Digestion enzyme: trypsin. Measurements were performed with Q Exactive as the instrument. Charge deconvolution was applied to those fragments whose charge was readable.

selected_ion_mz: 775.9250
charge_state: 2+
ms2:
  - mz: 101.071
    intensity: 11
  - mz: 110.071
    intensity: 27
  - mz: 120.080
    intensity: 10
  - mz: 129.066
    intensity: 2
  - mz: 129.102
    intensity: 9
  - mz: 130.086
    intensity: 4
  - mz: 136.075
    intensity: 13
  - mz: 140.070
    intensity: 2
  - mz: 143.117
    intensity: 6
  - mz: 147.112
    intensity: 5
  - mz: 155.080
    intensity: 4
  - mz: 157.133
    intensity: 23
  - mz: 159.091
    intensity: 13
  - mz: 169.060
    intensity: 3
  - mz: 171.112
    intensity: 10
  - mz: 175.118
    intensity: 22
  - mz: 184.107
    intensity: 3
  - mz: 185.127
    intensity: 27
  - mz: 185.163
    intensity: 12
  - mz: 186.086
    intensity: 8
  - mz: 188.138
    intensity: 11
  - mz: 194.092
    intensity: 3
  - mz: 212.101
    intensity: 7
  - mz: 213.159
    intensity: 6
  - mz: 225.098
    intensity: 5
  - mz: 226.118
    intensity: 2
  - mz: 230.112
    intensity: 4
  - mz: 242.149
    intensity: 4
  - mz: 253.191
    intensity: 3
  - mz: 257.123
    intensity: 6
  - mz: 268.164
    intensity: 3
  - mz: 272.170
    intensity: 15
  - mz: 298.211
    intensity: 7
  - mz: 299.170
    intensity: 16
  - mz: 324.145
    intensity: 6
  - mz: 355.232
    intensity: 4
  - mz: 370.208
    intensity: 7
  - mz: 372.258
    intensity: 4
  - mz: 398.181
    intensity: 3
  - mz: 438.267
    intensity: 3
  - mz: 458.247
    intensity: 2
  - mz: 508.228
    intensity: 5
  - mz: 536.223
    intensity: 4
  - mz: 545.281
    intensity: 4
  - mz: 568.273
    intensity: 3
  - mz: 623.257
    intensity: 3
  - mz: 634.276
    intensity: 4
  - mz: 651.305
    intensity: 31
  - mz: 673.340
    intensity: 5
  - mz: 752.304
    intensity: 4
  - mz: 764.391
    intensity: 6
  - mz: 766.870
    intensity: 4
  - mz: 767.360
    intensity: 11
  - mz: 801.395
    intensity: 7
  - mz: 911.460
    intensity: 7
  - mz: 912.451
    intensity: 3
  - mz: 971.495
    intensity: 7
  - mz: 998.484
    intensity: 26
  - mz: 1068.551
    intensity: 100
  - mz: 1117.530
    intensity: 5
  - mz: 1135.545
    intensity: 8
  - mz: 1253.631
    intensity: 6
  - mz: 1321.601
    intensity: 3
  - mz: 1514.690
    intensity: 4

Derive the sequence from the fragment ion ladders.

The precursor m/z of 775.9250 at charge 2+ translates to a neutral mass of 1549.835 Da.

The y ions, taken from the C-terminus, build up from water plus a proton (19.018):
y1 175.118: +156.100 = R
y2 272.170: +97.052 = P
y3 458.247: +186.077 = W
y4 545.281: +87.034 = S
y5 673.340: +128.059 = Q
y6 801.395: +128.055 = Q
y8 971.495: +170.100 = possibly A + V, or G + L/I
y9 1068.551: +97.056 = P
y11 1253.631: +185.080 = possibly A + N, or G + Q
Last y -> MH+ (whole peptide): 297.21 = an unassigned stretch

The b series goes from the N-terminus, and its starting value is a proton (1.007):
b2 185.127: +184.120 = possibly A + L/I
b3 298.211: +113.084 = L/I
b4 355.232: +57.021 = G

b 355.232 plus y 1068.551 differs from the neutral mass plus two protons by 128.07 = Q

Partial sequence: [184.120]LGQP[170.100]QQSWPR. L is written for L/I.

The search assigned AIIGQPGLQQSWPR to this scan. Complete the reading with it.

The gap of 184.120 is AI, calculated 184.121.
The gap of 170.100 is GL, calculated 170.106.
Whole peptide: calculated 1549.837 Da, measured 1549.835.

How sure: secure
Fragment annotation: y1 at 175.118; y2 at 272.170; y3 at 458.247; y4 at 545.281; y5 at 673.340; y6 at 801.395; y8 at 971.495; y9 at 1068.551; y11 at 1253.631; b2 at 185.127; b3 at 298.211; b4 at 355.232; a2 at 157.133; int IG-CO at 143.117; int PG at 155.080; int IG at 171.112; int GQ at 186.086; int QP at 226.118; int LQ at 242.149; int QQ at 257.123; int PGL at 268.164; int IGQ at 299.170; int LQQ at 370.208; Imm-Q at 101.071; Imm-W at 159.091